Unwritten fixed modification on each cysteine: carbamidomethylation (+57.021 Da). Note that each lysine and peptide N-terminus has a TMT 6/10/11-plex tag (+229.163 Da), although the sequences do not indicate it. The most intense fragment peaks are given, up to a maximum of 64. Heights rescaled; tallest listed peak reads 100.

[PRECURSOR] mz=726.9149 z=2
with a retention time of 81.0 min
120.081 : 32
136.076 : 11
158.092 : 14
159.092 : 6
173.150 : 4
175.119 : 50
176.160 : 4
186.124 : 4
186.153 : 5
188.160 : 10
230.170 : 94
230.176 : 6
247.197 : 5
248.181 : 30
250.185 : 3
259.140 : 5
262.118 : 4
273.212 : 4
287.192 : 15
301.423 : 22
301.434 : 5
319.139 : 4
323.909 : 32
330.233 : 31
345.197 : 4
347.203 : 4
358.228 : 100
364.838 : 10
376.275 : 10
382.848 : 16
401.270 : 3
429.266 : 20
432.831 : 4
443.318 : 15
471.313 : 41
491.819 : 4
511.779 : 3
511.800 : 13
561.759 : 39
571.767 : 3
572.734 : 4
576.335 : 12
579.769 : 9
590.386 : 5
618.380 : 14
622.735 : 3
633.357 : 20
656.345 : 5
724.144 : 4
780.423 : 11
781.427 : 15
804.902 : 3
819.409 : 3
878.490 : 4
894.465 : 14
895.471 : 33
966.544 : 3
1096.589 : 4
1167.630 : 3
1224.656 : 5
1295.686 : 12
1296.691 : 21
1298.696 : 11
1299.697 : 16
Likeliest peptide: GAAFGFNVIATR
Posterior probability: 99%
Chemical formula: C64[13C]4H106N17[15N]O17; Monoisotopic mass: 1451.8088 Da; Precursor error: +4.4 ppm; Explained intensity: 47%; Bond coverage: 9 of 11; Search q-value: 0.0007; Source protein: Proteasome adapter and scaffold protein ECM29 (Ecpas, Q6PDI5); Organism: Mus musculus; Stretches of unproven order: V8-I9, A10-T11
Fragment annotation:
120.081 : 32 immonium F
136.076 : 11 none
158.092 : 14 y1-NH3
159.092 : 6 none
173.150 : 4 none
175.119 : 50 y1
176.160 : 4 none
186.124 : 4 none
186.153 : 5 none
188.160 : 10 none
230.170 : 94 cleaved tag
230.176 : 6 none
247.197 : 5 none
248.181 : 30 none
250.185 : 3 none
259.140 : 5 y2-NH3
262.118 : 4 none
273.212 : 4 none
287.192 : 15 b1
301.423 : 22 none
301.434 : 5 none
319.139 : 4 internal GFN
323.909 : 32 none
330.233 : 31 a2
345.197 : 4 none
347.203 : 4 y3
358.228 : 100 b2
364.838 : 10 none
376.275 : 10 none
382.848 : 16 none
401.270 : 3 a3
429.266 : 20 b3
432.831 : 4 none
443.318 : 15 none
471.313 : 41 none
491.819 : 4 none
511.779 : 3 none
511.800 : 13 none
561.759 : 39 none
571.767 : 3 none
572.734 : 4 none
576.335 : 12 b4
579.769 : 9 none
590.386 : 5 none
618.380 : 14 none
622.735 : 3 none
633.357 : 20 b5
656.345 : 5 none
724.144 : 4 none
780.423 : 11 b6
781.427 : 15 none
804.902 : 3 none
819.409 : 3 none
878.490 : 4 none
894.465 : 14 b7
895.471 : 33 none
966.544 : 3 none
1096.589 : 4 none
1167.630 : 3 none
1224.656 : 5 none
1295.686 : 12 none
1296.691 : 21 none
1298.696 : 11 none
1299.697 : 16 none

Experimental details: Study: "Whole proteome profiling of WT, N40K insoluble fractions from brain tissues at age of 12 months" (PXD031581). Taxon: Mus musculus. Recorded for this sample: run type: fraction series; material: hippocampus; time: 12 months of age; extract: RIPA-insoluble fraction (8 M urea, 2% SDS); tmt mix: wild type and N40K transgenic; fraction: 28. Digestion protease: trypsin. Instrument: Q Exactive HF (fragmentation by HCD).